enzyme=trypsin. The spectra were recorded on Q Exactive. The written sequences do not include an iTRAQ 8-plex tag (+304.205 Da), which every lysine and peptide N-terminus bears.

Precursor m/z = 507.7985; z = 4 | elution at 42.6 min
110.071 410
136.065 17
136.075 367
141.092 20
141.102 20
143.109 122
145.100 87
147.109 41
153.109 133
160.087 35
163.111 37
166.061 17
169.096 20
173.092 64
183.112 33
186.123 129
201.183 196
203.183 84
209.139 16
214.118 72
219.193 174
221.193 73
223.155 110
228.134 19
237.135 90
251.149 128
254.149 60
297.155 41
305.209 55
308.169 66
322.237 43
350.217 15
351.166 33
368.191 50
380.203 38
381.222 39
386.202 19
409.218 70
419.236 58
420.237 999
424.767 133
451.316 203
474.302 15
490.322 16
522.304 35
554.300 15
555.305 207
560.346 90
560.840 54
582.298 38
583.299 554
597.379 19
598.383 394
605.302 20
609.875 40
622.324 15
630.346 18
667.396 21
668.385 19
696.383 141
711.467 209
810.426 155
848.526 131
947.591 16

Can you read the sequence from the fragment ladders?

The precursor has m/z 507.7985 and charge 4+, which gives a neutral mass of 2027.165 Da.

Take water plus a proton (19.018) as the start and read the y series from the C-terminus:
y1 451.316: +432.298 = K(+304.21)
y2 598.383: +147.067 = F
y3 711.467: +113.084 = L/I
y4 848.526: +137.059 = H
y5 947.591: +99.065 = V
MH+ exceeds the last y ion by 1080.58, corresponding to an unread stretch

b ladder (N-terminus first), start = proton (1.007):
b1 420.237: +419.230 = D with the terminal +304.21
b2 583.299: +163.062 = Y
b3 696.383: +113.084 = L/I
b4 810.426: +114.043 = N

Across the two ladders, b 810.426 to the complement of y 947.591: 271.16 = an unread stretch

These steps get as far as DYLN[271.16]VHLFK, leaving the gaps open. Each L may be isoleucine.

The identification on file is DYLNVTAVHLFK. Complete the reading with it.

271.16: VTA, 271.153 by calculation
Calculated mass 2027.167 Da; observed 2027.165 Da.

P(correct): 99%
Peak labels: 451.316 (y1) | 598.383 (y2) | 711.467 (y3) | 848.526 (y4) | 424.767 (y4²⁺) | 947.591 (y5) | 474.302 (y5²⁺) | 560.346 (y7²⁺) | 609.875 (y8²⁺) | 420.237 (b1) | 583.299 (b2) | 696.383 (b3) | 810.426 (b4) | 555.305 (a2) | 668.385 (a3) | 173.092 (internal TA) | 186.123 (internal NV-CO) | 209.139 (internal VH-CO) | 214.118 (internal NV) | 223.155 (internal HL-CO) | 228.134 (internal LN) | 237.135 (internal VH) | 251.149 (internal HL) | 308.169 (internal AVH) | 350.217 (internal VHL) | 386.202 (internal NVTA) | 409.218 (internal TAVH) | 110.071 (Imm-H) | 136.075 (Imm-Y) | 305.209 (whole tag)